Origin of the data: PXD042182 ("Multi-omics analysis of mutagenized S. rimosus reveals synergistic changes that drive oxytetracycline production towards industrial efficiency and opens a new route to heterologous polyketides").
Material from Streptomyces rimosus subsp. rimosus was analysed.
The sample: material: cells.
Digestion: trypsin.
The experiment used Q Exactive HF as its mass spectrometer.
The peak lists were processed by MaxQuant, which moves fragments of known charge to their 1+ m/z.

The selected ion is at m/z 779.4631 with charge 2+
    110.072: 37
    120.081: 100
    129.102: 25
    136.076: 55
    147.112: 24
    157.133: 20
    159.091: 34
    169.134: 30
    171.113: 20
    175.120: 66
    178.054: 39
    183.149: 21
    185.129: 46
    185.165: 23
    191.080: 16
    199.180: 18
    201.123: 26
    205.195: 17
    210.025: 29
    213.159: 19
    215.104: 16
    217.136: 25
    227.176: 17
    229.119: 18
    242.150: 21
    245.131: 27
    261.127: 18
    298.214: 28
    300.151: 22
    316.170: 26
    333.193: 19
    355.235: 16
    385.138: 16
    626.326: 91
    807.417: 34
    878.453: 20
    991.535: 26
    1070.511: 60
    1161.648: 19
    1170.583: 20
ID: LAIVGLLAGGAFAAWK
Est. probability: 99%
Formula: C76H120N18O17
Calculated mass: 1556.9079 Da
Mass error: +2.4 ppm
Intensity explained: 38%
Bond coverage: 8 of 15
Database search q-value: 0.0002
Protein's organism: Streptomyces rimosus
Neutral mass: 1556.912 Da
Assigned peaks: 147.112 y1, 333.193 y2, 807.417 y8, 878.453 y9, 991.535 y10, 1161.648 y12, 185.129 b2, 298.214 b3, 129.102 y1-H2O, 316.170 y2-NH3, 157.133 a2, 242.150 internal LAG, 355.235 internal GLLA, 120.081 imm F, 159.091 imm W